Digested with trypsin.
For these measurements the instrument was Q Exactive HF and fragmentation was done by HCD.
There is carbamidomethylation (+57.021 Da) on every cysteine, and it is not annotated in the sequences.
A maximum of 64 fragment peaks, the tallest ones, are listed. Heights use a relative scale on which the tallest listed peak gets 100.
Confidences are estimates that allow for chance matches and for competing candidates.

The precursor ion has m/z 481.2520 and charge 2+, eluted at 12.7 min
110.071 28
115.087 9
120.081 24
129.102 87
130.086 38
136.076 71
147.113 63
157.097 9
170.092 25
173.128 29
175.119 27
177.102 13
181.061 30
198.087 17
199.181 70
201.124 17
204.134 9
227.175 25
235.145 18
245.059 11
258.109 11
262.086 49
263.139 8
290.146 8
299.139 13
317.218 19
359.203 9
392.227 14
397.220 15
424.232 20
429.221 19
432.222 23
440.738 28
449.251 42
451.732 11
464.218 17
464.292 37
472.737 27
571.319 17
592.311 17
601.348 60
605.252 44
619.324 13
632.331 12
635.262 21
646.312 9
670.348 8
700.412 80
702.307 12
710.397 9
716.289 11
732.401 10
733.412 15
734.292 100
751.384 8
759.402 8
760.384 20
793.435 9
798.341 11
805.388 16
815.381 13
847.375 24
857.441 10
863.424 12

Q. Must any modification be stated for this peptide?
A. Reportable modification: yes; oxidation on M2.

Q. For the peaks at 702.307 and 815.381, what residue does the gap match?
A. The separation is 113.074, consistent with leucine or isoleucine (L/I) at residue mass 113.084.

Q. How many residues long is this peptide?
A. Peptide length = 8 residues.

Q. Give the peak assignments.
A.
129.102,y1-H2O
700.412,y6
147.113,y1
601.348,y5
262.086,b2
449.251,prec-CH4SO++
130.086,y1-NH3
464.292,y4
110.071,immonium H
472.737,prec-NH3++
120.081,immonium F
424.232,y7++
317.218,y3
198.087,b2-CH4SO
392.227,y7-CH4SO++
815.381,b7
702.307,b6
245.059,b2-NH3
751.384,b7-CH4SO

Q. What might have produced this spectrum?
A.
* NM[Oxidation]VHFGIK | 99%